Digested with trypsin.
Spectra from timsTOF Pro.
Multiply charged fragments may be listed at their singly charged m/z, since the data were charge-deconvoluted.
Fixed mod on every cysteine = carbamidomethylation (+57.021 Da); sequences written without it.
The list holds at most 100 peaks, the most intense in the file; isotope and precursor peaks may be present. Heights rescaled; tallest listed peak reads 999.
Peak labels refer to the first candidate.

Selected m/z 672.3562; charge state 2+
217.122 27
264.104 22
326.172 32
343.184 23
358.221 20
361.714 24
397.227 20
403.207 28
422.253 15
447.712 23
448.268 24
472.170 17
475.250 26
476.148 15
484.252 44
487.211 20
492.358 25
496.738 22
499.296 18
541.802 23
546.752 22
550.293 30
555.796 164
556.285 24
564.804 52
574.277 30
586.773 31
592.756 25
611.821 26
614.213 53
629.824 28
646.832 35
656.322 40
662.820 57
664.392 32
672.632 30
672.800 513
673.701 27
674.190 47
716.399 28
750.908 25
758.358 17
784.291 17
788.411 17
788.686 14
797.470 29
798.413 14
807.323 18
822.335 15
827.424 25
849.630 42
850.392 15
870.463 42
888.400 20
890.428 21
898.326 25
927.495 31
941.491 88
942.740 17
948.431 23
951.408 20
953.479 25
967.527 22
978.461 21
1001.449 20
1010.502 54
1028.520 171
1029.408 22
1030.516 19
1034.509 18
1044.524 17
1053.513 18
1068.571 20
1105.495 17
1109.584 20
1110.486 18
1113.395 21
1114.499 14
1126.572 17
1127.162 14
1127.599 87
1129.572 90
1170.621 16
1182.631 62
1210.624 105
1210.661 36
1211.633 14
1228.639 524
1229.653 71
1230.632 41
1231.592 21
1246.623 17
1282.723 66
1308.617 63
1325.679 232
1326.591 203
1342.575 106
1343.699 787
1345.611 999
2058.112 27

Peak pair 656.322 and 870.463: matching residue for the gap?
The gap comes to 214.141. The residue that fits is lysine (K) with hydroxyisobutyrylation, residue mass 214.132.

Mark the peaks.
b11 (1228.639) | b9 (1028.520) | b10-NH3^2+ (555.796) | b11-H2O (1210.624) | y10-H2O (1129.572) | b8 (941.491) | b10 (1127.599) | b11 13C (1229.653) | b9-H2O (1010.502) | b7 (870.463) | b6 (656.322) | b3 (326.172) | y2 (217.122) | b10-H2O (1109.584) | b11-H2O 13C (1211.633)

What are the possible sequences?
VPETTQK[hydroxyisobutyryl]ASVTP [0.90]

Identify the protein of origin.
GTP:AMP phosphotransferase AK3, mitochondrial (Ak3, Q9WTP7), residues 216 to 227.